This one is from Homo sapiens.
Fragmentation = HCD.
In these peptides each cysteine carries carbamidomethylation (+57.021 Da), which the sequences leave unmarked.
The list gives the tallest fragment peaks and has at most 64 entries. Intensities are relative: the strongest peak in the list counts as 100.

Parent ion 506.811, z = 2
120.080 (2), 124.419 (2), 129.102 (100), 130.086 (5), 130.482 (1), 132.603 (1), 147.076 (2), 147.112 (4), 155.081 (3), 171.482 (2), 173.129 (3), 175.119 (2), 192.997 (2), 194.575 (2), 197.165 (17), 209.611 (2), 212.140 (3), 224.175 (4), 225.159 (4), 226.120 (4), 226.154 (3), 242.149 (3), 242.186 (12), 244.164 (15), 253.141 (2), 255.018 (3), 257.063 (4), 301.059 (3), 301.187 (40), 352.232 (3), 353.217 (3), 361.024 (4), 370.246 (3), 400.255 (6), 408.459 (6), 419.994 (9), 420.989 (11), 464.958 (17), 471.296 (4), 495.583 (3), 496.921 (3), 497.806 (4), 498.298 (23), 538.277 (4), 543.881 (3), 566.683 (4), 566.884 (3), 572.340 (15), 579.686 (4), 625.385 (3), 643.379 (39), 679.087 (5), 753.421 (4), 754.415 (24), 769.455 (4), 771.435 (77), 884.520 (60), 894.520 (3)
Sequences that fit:
1) KLQATAVGPK, probability 99%
Elemental formula: C45H81N13O13
Share of listed intensity explained: 77%
Backbone bonds with an ion: 9 of 9
Source protein: Amyloid beta precursor protein binding family B member 1 (APBB1, O00213)
Location: 39-48
Measured neutral mass: 1011.607 Da
Explained peaks: y1-H2O 129.102; y8 771.435; y9 884.520; y3 301.187; y7 643.379; y8-NH3 754.415; p-NH3++ 498.298; y2 244.164; y6 572.340; b2 242.186; y4 400.255; y1-NH3 130.086; y8-H2O 753.421; b8 769.455; y1 147.112; y5 471.296; b2-NH3 225.159; p-H2O++ 497.806; b2-H2O 224.175; y2-H2O 226.154; b3-H2O 352.232; b3 370.246; int LQ 242.149; b3-NH3 353.217; int GP 155.081